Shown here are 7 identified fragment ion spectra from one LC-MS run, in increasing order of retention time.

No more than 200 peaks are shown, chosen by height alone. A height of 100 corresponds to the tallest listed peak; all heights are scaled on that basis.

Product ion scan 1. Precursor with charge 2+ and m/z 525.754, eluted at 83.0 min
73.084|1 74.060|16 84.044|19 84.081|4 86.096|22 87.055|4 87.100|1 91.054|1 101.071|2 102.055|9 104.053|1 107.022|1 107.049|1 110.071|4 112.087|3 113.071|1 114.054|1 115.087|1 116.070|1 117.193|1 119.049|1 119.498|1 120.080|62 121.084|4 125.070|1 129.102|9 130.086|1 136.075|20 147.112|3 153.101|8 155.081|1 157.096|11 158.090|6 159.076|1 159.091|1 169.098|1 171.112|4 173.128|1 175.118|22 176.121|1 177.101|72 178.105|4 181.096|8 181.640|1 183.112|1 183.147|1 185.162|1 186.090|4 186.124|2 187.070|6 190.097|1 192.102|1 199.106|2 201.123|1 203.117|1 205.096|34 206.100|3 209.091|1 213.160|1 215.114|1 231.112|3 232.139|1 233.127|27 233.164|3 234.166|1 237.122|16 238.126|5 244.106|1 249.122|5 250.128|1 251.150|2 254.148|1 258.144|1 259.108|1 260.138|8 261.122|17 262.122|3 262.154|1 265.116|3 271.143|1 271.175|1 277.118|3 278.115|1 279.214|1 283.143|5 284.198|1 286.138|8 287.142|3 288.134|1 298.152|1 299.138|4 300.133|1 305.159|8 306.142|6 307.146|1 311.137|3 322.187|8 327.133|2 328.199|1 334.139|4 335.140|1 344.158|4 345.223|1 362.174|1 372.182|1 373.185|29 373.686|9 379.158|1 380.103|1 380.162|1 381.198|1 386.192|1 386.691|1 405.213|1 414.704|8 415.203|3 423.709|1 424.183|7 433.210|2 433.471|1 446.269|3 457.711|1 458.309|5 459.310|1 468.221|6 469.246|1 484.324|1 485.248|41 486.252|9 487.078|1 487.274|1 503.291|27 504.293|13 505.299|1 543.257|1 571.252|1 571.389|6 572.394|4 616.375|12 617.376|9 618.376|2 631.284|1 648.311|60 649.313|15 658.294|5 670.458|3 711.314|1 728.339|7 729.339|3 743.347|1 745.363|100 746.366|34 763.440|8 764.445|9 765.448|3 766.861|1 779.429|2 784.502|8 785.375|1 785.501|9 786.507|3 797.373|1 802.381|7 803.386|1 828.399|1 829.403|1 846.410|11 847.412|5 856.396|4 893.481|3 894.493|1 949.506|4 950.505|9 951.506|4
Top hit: GFTPYYFR
Confidence: 99%
Protein match: Mitochondrial 2-oxoglutarate/malate carrier protein (MEDL_28930, A0A8S3S3E6)
Fragment assignments: 74.06: T immonium; 112.09: R-NH3 immonium; 120.08: F immonium; 121.08: F immonium M+1; 136.08: Y immonium; 158.09: y1-NH3; 171.11: int(TP-CO); 175.12: y1; 176.12: y1 M+1; 177.10: a2; 178.11: a2 M+1; 181.10: int(TP-H2O); 199.11: int(TP); 205.10: b2; 206.10: b2 M+1; 231.11: int(FT-H2O); 233.13: int(PY-CO); 249.12: int(FT); 250.13: int(FT) M+1; 261.12: int(PY); 283.14: int(YF-CO); 288.13: b3-H2O; 299.14: int(YY-CO); 305.16: y2-NH3; 306.14: b3; 307.15: b3 M+1; 311.14: int(YF); 322.19: y2; 327.13: int(YY); 373.19: y5²⁺; 373.69: y5²⁺ M+1; 414.70: y6-H2O²⁺; 415.20: y6-H2O²⁺ M+1; 423.71: y6²⁺; 424.18: int(PYY); 468.22: y3-NH3; 485.25: y3; 486.25: y3 M+1; 571.25: int(PYYF); 631.28: y4-NH3; 648.31: y4; 649.31: y4 M+1; 711.31: b6-H2O; 728.34: y5-NH3; 729.34: y5-NH3 M+1; 745.36: y5; 746.37: y5 M+1; 828.40: y6-H2O; 846.41: y6; 847.41: y6 M+1

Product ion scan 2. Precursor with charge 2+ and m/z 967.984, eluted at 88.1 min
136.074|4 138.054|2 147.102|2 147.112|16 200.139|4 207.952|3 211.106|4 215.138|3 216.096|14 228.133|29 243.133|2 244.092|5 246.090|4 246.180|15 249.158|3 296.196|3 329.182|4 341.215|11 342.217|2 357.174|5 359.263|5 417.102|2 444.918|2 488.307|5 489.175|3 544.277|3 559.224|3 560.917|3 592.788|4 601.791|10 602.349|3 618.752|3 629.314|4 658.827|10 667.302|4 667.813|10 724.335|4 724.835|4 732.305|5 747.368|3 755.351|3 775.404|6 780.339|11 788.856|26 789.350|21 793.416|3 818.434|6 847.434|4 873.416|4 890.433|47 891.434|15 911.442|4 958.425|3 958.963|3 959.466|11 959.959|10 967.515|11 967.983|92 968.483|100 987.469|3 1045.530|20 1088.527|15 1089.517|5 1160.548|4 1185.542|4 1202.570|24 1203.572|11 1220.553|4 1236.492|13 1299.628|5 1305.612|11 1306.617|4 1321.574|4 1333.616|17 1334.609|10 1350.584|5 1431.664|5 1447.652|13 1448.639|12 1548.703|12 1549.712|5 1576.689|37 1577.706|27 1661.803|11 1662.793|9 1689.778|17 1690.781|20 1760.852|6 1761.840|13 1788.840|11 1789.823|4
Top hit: INLYDRDPTNMNELVK
Confidence: 99%
Protein match: CAV3 (MEDL_66556, A0A8S3VEB4)
Fragment assignments: 136.07: Y immonium; 147.11: y1; 200.14: a2; 211.11: b2-NH3; 215.14: int(EL-CO); 216.10: int(TN); 228.13: b2; 243.13: int(EL); 244.09: int(NE); 246.09: int(NM); 246.18: y2; 341.22: b3; 342.22: b3 M+1; 357.17: int(NEL); 359.26: y3; 488.31: y4; 489.18: int(NMNE); 592.79: b10-H2O²⁺; 601.79: b10²⁺; 602.35: y5; 658.83: y11²⁺; 667.30: b11²⁺; 724.34: b12²⁺; 724.84: b12²⁺ M+1; 775.40: b6; 780.34: b13-NH3²⁺; 788.86: b13²⁺; 789.35: b13²⁺ M+1; 847.43: y7; 873.42: b7-NH3; 890.43: b7; 891.43: b7 M+1; 911.44: y15²⁺; 958.96: precursor-H2O²⁺; 959.47: precursor-NH3²⁺; 967.98: precursor²⁺; 968.48: precursor²⁺ M+1; 987.47: b8; 1045.53: y9; 1088.53: b9; 1160.55: y10; 1185.54: b10-NH3; 1202.57: b10; 1203.57: b10 M+1; 1299.63: y11-NH3; 1305.61: a11; 1306.62: a11 M+1; 1333.62: b11; 1334.61: b11 M+1; 1431.66: y12; 1447.65: b12; 1548.70: a13; 1549.71: a13 M+1; 1576.69: b13; 1577.71: b13 M+1; 1689.78: b14; 1690.78: y14-NH3; 1760.85: a15; 1788.84: b15

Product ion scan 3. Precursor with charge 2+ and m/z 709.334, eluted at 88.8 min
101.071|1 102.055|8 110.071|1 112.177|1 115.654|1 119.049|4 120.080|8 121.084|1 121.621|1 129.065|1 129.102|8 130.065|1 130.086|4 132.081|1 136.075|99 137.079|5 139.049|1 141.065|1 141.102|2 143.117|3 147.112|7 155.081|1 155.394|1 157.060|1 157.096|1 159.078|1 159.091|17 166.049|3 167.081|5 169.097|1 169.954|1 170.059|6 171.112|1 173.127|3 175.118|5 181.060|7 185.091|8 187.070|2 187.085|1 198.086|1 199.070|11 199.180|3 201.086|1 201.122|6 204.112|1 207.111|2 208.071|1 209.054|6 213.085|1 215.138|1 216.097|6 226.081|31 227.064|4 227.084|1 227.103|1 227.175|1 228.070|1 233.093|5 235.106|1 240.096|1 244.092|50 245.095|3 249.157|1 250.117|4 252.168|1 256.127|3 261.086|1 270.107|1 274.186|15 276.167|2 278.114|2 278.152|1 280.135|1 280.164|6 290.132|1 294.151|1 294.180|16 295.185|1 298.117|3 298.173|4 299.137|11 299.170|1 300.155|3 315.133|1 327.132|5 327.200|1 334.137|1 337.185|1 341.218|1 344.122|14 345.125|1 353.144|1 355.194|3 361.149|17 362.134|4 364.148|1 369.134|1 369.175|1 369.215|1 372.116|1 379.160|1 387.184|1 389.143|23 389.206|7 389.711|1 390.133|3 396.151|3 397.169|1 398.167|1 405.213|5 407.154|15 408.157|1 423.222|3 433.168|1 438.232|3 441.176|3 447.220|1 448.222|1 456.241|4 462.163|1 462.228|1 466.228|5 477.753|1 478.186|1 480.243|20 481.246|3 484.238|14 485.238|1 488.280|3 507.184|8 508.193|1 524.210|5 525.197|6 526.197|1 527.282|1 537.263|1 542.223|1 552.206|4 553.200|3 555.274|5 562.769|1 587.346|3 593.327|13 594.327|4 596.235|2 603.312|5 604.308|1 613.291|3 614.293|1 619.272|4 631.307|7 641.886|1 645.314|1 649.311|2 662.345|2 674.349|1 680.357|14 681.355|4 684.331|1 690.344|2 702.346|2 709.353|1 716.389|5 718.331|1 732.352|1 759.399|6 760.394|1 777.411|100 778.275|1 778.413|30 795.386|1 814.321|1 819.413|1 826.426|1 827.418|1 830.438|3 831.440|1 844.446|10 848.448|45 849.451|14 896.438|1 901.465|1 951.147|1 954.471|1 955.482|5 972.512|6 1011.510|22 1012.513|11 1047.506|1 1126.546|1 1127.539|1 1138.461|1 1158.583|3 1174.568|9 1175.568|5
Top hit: ENYYAPSLGEFK
Confidence: 99%
Protein match: NADH dehydrogenase [ubiquinone] 1 alpha subcomplex subunit 9, mitochondrial (MEDL_16880, A0A8S3R5Y8)
Fragment assignments: 102.06: a1; 120.08: F immonium; 121.08: F immonium M+1; 129.10: y1-H2O; 130.09: y1-NH3; 136.08: Y immonium; 137.08: Y immonium M+1; 141.10: int(AP-CO); 143.12: int(LG-CO); 147.11: y1; 157.10: int(PS-CO); 167.08: int(PS-H2O); 169.10: int(AP); 171.11: int(LG); 173.13: int(SL-CO); 185.09: int(PS); 187.07: int(GE); 201.12: int(SL); 207.11: int(YA-CO); 216.10: a2; 226.08: b2-H2O; 227.06: b2-NH3; 227.08: b2-H2O M+1; 235.11: int(YA); 244.09: b2; 245.10: b2 M+1; 250.12: int(NY-CO); 256.13: int(APS); 276.17: y2-H2O; 278.11: int(NY); 280.16: int(PSL-H2O); 294.18: y2; 295.19: y2 M+1; 298.17: int(PSL); 299.14: int(YY-CO); 300.16: int(LGE); 327.13: int(YY); 334.14: int(GEF); 355.19: int(PSLG); 379.16: a3; 387.18: int(SLGE); 389.14: b3-H2O; 389.21: y7²⁺; 389.71: y7²⁺ M+1; 398.17: int(YYA); 405.21: y3-H2O; 407.15: b3; 408.16: b3 M+1; 423.22: y3; 441.18: int(NYY); 447.22: int(LGEF); 462.23: y4-H2O; 480.24: y4; 481.25: y4 M+1; 484.24: int(PSLGE); 485.24: int(PSLGE) M+1; 552.21: b4-H2O; 593.33: y5; 594.33: y5 M+1; 631.31: int(PSLGEF); 662.35: y6-H2O; 680.36: y6; 681.36: y6 M+1; 759.40: y7-H2O; 777.41: y7; 778.41: y7 M+1; 830.44: y8-H2O; 831.44: y8-H2O M+1; 848.45: y8; 849.45: y8 M+1; 1011.51: y9; 1012.51: y9 M+1; 1174.57: y10; 1175.57: y10 M+1
Looks chimeric with: EMWQQEVVDVR (2+), giving 175.12: y1; 274.19: y2; 488.28: y4; 587.35: y5; 716.39: y6; 844.45: y7; 972.51: y8; 1158.58: y9

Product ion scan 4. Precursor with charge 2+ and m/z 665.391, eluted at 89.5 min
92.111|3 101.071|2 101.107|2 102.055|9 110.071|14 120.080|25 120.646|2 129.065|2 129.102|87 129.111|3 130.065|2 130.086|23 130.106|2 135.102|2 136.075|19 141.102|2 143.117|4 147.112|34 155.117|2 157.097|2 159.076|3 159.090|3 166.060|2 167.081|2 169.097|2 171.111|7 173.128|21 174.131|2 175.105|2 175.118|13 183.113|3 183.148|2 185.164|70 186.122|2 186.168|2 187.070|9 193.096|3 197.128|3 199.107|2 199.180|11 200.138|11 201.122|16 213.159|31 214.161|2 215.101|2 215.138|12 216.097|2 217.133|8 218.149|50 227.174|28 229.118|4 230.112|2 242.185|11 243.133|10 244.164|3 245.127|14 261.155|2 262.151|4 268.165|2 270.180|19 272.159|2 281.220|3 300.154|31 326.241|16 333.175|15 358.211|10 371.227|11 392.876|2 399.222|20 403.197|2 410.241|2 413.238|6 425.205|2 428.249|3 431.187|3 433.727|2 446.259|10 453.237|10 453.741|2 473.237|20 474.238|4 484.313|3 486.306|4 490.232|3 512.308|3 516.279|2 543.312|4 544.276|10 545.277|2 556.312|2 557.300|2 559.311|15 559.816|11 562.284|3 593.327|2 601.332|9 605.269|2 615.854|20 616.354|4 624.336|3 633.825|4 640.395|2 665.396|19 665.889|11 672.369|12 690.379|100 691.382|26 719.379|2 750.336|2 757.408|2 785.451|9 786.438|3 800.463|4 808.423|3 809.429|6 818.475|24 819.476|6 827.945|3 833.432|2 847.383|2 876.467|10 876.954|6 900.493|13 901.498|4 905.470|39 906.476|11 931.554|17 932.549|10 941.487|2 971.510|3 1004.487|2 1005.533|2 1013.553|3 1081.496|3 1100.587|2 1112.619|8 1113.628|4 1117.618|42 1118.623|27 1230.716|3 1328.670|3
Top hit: VLGELKPFLDAK
Confidence: 99%
Fragment assignments: 101.11: K immonium; 102.06: E immonium; 120.08: F immonium; 129.10: y1-H2O; 130.09: y1-NH3; 143.12: int(LG-CO); 147.11: y1; 159.08: int(GE-CO); 171.11: int(LG); 185.16: a2; 186.17: a2 M+1; 187.07: int(GE); 200.14: y2-H2O; 201.12: y2-NH3; 213.16: b2; 214.16: b2 M+1; 215.14: int(EL-CO); 217.13: int(PF-CO); 218.15: y2; 229.12: int(LD); 242.19: a3; 243.13: int(EL); 245.13: int(PF); 270.18: b3; 300.15: int(LGE); 333.18: y3; 358.21: int(PFL); 371.23: a4; 399.22: b4; 413.24: int(LGEL); 428.25: y4-H2O; 446.26: y4; 473.24: int(PFLD); 474.24: int(PFLD) M+1; 484.31: a5; 486.31: int(LKPF); 512.31: b5; 544.28: int(PFLDA); 545.28: int(PFLDA) M+1; 559.31: y10²⁺; 559.82: y10²⁺ M+1; 593.33: y5; 615.85: y11²⁺; 616.35: y11²⁺ M+1; 640.40: b6; 672.37: y6-H2O; 690.38: y6; 691.38: y6 M+1; 800.46: y7-H2O; 818.48: y7; 819.48: y7 M+1; 931.55: y8; 932.55: y8 M+1; 1100.59: y10-NH3; 1112.62: b10; 1113.63: b10 M+1; 1117.62: y10; 1118.62: y10 M+1

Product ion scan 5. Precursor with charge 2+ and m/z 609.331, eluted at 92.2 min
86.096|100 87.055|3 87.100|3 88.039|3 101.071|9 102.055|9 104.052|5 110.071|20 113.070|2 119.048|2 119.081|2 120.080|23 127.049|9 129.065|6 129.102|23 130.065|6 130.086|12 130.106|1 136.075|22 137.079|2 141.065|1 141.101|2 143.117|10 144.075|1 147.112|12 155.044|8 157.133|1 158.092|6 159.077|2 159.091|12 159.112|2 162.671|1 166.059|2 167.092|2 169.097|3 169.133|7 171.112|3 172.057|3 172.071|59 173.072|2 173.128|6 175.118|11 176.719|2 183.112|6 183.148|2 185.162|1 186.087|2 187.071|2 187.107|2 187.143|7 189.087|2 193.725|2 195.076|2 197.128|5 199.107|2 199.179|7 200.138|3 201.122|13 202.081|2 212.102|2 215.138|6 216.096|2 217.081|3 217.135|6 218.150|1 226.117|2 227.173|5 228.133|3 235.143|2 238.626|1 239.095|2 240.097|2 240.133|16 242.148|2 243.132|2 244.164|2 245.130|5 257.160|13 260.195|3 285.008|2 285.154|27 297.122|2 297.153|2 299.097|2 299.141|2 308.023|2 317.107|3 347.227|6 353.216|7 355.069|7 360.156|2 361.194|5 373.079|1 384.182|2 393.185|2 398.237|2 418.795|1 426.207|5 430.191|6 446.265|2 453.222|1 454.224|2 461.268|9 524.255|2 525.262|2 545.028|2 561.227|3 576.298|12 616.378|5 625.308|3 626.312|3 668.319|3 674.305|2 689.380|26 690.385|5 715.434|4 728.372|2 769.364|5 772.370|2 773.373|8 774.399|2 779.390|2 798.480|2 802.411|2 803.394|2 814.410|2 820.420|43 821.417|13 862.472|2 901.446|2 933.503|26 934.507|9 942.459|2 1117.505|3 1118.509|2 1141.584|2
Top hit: GNILMLDNSLK
Confidence: 99%
Protein match: TRIM2_3 (MEDL_35668, A0A8S3SQ87)
Fragment assignments: 86.10: L/I immonium; 87.06: N immonium; 87.10: L/I immonium M+1; 88.04: D immonium; 104.05: M immonium; 129.10: y1-H2O; 130.09: y1-NH3; 130.11: y1-H2O M+1; 144.08: a2; 147.11: y1; 155.04: b2-NH3; 172.07: b2; 173.07: b2 M+1; 173.13: int(SL-CO); 183.11: int(SL-H2O); 199.18: int(IL-CO); 200.14: int(NI-CO); 201.12: int(SL); 202.08: int(NS); 217.14: int(LM-CO); 227.17: int(IL); 228.13: int(NI); 245.13: int(LM); 257.16: a3; 260.20: y2; 285.15: b3; 299.10: int(DNS-H2O); 317.11: int(DNS); 347.23: y3; 360.16: int(MLD); 398.24: b4; 430.19: int(LDNS); 461.27: y4; 576.30: y5; 689.38: y6; 690.39: y6 M+1; 802.41: y7-H2O; 803.39: y7-NH3; 820.42: y7; 821.42: y7 M+1; 933.50: y8; 934.51: y8 M+1

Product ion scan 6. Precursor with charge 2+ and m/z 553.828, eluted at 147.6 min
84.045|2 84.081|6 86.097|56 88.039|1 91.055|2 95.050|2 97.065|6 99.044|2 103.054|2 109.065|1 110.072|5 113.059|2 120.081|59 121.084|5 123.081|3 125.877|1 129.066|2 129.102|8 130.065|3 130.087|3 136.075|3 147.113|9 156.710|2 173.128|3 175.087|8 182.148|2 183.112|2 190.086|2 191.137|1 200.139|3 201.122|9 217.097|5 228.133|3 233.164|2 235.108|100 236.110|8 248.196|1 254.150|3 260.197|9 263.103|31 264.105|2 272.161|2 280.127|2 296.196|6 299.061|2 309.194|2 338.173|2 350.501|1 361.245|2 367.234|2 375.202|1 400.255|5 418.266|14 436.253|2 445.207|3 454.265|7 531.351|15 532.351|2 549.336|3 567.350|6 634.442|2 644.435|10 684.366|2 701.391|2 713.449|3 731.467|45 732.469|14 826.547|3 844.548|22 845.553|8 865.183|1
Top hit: DFLSLLGTLK
Confidence: 99%
Protein match: EF-hand domain-containing protein (MEDL_57602, A0A8S3UHL9)
Fragment assignments: 84.08: K-NH3 immonium; 86.10: L/I immonium; 88.04: a1; 120.08: F immonium; 121.08: F immonium M+1; 129.10: y1-H2O; 130.09: y1-NH3; 147.11: y1; 173.13: int(LS-CO); 183.11: int(LS-H2O); 201.12: int(LS); 235.11: a2; 236.11: a2 M+1; 254.15: int(LGT-H2O); 260.20: y2; 263.10: b2; 264.11: b2 M+1; 272.16: int(LGT); 361.25: y3; 400.26: y4-H2O; 418.27: y4; 445.21: b4-H2O; 531.35: y5; 532.35: y5 M+1; 644.44: y6; 731.47: y7; 732.47: y7 M+1; 826.55: y8-H2O; 844.55: y8; 845.55: y8 M+1

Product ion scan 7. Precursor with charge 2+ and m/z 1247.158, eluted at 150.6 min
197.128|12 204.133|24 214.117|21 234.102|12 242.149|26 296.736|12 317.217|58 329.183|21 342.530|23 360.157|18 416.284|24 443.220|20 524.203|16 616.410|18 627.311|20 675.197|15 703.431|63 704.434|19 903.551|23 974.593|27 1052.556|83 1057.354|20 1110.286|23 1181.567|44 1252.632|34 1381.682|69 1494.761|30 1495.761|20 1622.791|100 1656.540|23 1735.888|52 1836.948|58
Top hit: MDLALLTLQIEAEPLYQTFQR
Confidence: 90%
Protein match: EEF2 (MEDL_35982, A0A8S3SWV3)
Fragment assignments: 242.15: int(LQ); 360.16: b3; 1052.56: y8; 1252.63: y10; 1381.68: y11; 1494.76: y12; 1495.76: y12 M+1; 1622.79: y13; 1735.89: y14; 1836.95: y15

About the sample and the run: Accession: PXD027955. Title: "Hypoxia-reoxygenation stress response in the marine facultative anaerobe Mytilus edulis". The biological source of the sample is Mytilus edulis. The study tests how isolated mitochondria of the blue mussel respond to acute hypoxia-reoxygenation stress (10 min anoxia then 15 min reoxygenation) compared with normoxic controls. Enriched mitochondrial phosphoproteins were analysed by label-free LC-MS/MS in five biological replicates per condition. Sample conditions: material: digestive gland mitochondria; extract: phosphoprotein enrichment; treatment: hypoxia-reoxygenation (10 min anoxia, 15 min reoxygenation). Digestion enzyme: trypsin. Measurements were performed with Q Exactive as the instrument.